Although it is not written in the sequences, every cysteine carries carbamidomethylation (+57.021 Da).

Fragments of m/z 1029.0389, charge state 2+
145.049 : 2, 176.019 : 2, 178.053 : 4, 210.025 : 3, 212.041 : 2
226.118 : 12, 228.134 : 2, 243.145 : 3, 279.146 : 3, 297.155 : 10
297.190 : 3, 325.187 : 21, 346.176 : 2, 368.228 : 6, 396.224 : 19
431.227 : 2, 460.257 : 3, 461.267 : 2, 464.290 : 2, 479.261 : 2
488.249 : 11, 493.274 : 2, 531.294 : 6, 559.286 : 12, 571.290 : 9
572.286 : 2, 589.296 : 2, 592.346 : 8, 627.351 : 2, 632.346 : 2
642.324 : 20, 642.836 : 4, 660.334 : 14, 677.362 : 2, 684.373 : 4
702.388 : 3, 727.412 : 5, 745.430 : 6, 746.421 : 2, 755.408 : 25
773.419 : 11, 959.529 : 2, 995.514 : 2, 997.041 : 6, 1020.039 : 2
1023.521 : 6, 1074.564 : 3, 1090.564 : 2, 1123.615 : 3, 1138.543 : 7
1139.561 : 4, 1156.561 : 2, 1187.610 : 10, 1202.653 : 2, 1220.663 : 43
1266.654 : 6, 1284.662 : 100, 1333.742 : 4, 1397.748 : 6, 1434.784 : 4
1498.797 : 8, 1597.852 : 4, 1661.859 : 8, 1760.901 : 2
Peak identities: 461.267: y(4); 1090.564: y(9); 1187.610: y(10); 1284.662: y(11); 642.836: y(11) 2+; 1397.748: y(12); 1498.797: y(13); 1661.859: y(14); 297.155: b(3); 396.224: b(4); 559.286: b(5); 660.334: b(6); 773.419: b(7); 1123.615: y(10)-CH4SO; 1220.663: y(11)-CH4SO; 1266.654: y(11)-H2O; 1333.742: y(12)-CH4SO; 1597.852: y(14)-CH4SO; 279.146: b(3)-H2O; 642.324: b(6)-H2O; 755.408: b(7)-H2O; 368.228: a(4); 531.294: a(5); 997.041: precursor-CH4SO 2+; 1020.039: precursor-H2O 2+; 226.118: internal-PQ; 228.134: internal-QV; 325.187: internal-PQV; 488.249: internal-PQVY; 589.296: internal-PQVYT; 677.362: internal-PPPKEQ
Match: APQVYTIPPPKEQM[Oxidation]AKDK
Confidence: high, 90%
PTMs: oxidation on M14 | Molecular formula: C92H149N23O28S | Monoisotopic mass: 2056.0663 Da | Bonds covered: 8 of 17 | Neutral mass: 2056.063 Da

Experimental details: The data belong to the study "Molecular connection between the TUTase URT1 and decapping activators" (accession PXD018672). Sample origin: Arabidopsis thaliana. Peptides were generated by digestion with trypsin.